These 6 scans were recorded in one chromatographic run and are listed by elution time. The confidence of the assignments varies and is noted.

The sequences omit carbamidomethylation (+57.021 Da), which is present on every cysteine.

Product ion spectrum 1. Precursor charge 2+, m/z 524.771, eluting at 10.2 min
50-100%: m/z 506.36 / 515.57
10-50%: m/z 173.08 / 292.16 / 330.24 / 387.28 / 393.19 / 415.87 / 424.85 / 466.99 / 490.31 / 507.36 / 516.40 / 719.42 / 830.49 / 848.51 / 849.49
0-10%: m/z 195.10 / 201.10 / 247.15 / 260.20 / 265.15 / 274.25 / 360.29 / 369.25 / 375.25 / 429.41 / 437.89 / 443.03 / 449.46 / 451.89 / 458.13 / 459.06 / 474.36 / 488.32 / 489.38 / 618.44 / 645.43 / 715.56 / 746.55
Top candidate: no confident match

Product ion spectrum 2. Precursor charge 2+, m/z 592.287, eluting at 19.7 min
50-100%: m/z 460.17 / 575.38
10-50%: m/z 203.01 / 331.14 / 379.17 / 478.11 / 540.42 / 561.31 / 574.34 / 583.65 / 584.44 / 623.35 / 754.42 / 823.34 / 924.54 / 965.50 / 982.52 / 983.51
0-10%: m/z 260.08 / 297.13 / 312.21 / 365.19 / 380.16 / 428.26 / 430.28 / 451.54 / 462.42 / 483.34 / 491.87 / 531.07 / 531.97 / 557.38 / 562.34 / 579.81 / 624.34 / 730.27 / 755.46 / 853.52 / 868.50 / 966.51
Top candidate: CVAVMPVDHR (confidence 80%)
Fragment annotation:
260.08,b2
312.21,y2
331.14,b3
430.28,b4
561.31,b5
562.34,b5 isotope
583.65,p-H2O++
623.35,y5
624.34,y5 isotope
754.42,y6
755.46,y6 isotope
853.52,y7
924.54,y8

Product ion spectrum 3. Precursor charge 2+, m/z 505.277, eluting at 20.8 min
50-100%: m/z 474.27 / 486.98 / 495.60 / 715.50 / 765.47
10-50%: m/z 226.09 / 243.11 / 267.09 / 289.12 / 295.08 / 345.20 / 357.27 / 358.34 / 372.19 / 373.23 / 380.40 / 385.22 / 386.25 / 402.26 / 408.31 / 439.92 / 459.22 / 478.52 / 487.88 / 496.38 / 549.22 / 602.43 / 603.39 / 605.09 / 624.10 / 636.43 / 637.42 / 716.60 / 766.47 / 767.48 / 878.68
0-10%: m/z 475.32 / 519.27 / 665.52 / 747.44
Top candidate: MYLKEIGR (confidence 85%)
Modifications: none; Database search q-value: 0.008; Protein match: RNA polymerase sigma factor SigA (sigA, P06224); Order not shown by the fragments: I6-R8
Fragment annotation:
267.09,a2
295.08,b2
345.20,y3
358.34,y6++
408.31,b3
439.92,y7++
474.27,y4
475.32,y4 isotope
519.27,b4-NH3
602.43,y5
603.39,y5 isotope
665.52,b5
715.50,y6
716.60,y6 isotope

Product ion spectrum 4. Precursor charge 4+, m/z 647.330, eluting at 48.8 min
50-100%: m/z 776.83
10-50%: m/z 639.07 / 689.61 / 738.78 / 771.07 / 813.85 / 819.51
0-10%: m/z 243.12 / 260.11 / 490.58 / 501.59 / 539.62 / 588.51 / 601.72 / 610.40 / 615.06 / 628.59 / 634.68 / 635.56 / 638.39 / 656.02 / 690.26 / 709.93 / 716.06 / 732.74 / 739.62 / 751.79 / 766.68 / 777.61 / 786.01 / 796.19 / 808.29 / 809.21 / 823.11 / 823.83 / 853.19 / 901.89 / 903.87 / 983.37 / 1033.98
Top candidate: MQNFTYWNPTKLIFGRGEVER (confidence 90%)
Modifications: none; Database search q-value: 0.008; Protein match: Probable NADH-dependent butanol dehydrogenase 1 (yugJ, O05239); Order not shown by the fragments: M1-Q2, T5-N8, P9-K11, F14-R21
Fragment annotation:
260.11,b2
588.51,y10++
689.61,y17+++
738.78,y18+++
751.79,y13++
776.83,y19+++
819.51,b13++

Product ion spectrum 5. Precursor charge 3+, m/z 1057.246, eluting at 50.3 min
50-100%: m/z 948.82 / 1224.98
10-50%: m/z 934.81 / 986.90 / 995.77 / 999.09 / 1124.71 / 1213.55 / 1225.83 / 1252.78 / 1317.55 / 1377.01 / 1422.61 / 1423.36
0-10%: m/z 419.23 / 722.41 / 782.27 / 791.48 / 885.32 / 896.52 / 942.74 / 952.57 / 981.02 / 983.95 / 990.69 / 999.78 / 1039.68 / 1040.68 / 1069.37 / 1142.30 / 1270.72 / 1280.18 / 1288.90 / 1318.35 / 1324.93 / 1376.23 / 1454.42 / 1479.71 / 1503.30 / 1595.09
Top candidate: no peptide assigned

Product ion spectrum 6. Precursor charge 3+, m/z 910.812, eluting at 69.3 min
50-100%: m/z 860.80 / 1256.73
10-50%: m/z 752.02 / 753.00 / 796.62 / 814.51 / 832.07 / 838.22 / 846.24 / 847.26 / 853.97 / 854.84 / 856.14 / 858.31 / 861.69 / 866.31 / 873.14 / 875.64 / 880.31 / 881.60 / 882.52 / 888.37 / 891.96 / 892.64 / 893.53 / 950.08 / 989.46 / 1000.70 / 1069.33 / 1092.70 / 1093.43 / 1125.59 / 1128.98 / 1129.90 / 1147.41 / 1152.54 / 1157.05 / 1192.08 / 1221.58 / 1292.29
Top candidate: VDASVDTQLMQLKDKLLTALEAGAAE (confidence 90%)
Modifications: none; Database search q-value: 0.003; Protein match: Probable flagellar assembly protein FliH (fliH, P23449); Order not shown by the fragments: V1-V5, D6-L17, A19-L20, A22-G23
Fragment annotation:
950.08,b17++
1000.70,b18++
1092.70,b20++
1129.90,y21++
1157.05,b21++
1221.58,b23++
1256.73,b24++
1292.29,b25++

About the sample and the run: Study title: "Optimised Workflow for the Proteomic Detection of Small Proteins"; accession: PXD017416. Sample origin: Bacillus subtilis subsp. subtilis str. 168. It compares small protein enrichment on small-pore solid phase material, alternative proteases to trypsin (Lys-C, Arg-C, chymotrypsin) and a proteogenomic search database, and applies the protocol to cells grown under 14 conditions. Recorded for this sample: strain: 168 trp+; material: cells (intracellular proteins); extract: Arg-C digest; method: LTQ Orbitrap Elite, CID. Digestion was done with trypsin. Dissociation method: CID. Expect fragment mass errors of up to 0.5 m/z.